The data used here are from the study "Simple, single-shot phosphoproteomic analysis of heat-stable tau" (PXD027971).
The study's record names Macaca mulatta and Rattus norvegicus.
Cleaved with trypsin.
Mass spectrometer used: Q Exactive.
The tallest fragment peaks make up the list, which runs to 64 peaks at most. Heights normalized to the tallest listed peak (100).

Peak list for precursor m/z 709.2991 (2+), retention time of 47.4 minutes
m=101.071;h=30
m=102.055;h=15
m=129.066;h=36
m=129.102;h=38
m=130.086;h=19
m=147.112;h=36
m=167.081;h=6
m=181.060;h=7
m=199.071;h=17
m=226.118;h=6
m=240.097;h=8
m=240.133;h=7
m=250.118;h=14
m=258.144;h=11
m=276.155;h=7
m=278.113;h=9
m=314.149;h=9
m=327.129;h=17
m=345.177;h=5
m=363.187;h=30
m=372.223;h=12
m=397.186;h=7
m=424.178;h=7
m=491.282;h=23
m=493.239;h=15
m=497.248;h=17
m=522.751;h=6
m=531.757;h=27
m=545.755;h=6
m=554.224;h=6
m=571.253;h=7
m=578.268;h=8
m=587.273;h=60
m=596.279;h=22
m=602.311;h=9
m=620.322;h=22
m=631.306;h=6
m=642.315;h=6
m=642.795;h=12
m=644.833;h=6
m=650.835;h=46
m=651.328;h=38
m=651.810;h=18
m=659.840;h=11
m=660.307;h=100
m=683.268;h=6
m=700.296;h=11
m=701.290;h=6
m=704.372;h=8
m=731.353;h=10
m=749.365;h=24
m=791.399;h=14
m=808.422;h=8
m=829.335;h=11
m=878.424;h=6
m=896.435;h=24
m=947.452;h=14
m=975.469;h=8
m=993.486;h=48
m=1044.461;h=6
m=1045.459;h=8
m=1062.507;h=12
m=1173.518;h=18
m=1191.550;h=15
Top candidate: GAES(+79.97)PFEEKSEK
Reliability: 0.99
Modified residues: phosphorylation on S4; Chemical formula: C57H89N14O26P; Monoisotopic mass: 1416.5810 Da; Matched intensity: 62%; Backbone bonds with an ion: 9 of 11; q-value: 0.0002; Order not shown by the fragments: G1-A2, E3-S4
Peak labels: y1 (147.112); y2 (276.155); y3 (363.187); y4 (491.282); y5 (620.322); y6 (749.365); y7 (896.435); y8 (993.486); y8²⁺ (497.248); b2 (129.066); y1-H2O (129.102); y1-NH3 (130.086); y2-H2O (258.144); y3-H2O (345.177); y5-H2O (602.311); y6-H2O (731.353); y7-H2O (878.424); y8-H2O (975.469); y9-H3PO4 (1062.507); y9-H3PO4²⁺ (531.757); y10-H3PO4 (1191.550); y10-H3PO4²⁺ (596.279); b3-H2O (240.097); b4-H3PO4 (327.129); b5-H3PO4 (424.178); b6-H3PO4 (571.253); b8-H3PO4 (829.335); b10-H3PO4 (1044.461); a2 (101.071); p-H3PO4²⁺ (660.307); p-H2O²⁺ (700.296); internal PFEEK (631.306); imm(E) (102.055)